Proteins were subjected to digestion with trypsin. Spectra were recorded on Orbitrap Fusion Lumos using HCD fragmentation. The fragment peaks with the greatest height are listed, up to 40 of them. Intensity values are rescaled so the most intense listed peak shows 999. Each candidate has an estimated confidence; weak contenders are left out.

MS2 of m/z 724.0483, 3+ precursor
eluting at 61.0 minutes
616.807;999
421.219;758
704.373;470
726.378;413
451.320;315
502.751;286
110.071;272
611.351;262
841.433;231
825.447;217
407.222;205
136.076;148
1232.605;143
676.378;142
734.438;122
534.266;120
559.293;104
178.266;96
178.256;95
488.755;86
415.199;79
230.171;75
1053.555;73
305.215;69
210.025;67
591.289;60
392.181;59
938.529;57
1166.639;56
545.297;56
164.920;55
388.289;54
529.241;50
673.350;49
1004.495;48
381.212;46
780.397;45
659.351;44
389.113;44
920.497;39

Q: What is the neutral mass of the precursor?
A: M = (m/z − 1.00728) × 3 = 2169.123 Da.

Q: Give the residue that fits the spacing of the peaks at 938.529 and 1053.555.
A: Here the gap is 115.026, a match for aspartate (D) with its residue mass of 115.027.

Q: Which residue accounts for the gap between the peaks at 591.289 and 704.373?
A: A residue mass of 113.084, that of leucine or isoleucine (L/I), matches the observed gap of 113.084.

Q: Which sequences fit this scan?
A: VRYDGIHYLDIVDC[Carbamidomethyl]K[TMTpro] (0.99)

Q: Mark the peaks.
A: y1 (451.320); y2 (611.351); y3 (726.378); y4 (825.447); y5 (938.529); y6 (1053.555); y7 (1166.639); b4 (534.266); b5 (591.289); b6 (704.373); b7 (841.433); b7^2 (421.219); b8 (1004.495); b8^2 (502.751); b9^2 (559.293); b10 (1232.605); b10^2 (616.807); b11^2 (673.350); b13^2 (780.397); a6 (676.378); internal YLD (392.181); internal HYLD (529.241); immonium H (110.071); immonium Y (136.076); intact tag (305.215)

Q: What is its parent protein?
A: Titin (Ttn, A2ASS6), residues 1895 to 1909.

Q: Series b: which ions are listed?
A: b4, b5, b6, b7, b8, b9, b10, b11 and b13.